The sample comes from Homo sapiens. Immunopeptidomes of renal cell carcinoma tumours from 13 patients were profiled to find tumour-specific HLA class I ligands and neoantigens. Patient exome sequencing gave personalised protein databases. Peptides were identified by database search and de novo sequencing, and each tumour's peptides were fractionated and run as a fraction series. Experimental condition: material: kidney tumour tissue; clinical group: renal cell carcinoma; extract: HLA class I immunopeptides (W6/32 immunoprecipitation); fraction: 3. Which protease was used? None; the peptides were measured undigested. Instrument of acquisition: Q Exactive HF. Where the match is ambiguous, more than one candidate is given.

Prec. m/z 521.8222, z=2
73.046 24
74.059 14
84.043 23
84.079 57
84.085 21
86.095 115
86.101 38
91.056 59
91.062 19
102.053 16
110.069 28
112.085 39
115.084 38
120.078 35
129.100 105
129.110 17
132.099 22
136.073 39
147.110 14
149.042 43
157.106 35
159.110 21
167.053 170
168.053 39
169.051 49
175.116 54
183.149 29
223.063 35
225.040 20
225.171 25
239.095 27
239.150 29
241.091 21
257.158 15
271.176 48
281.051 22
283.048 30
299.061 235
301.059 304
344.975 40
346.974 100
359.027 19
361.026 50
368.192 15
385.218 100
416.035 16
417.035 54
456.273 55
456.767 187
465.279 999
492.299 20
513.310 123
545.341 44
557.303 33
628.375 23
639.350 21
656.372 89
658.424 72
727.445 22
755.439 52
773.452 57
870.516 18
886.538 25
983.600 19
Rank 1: not identified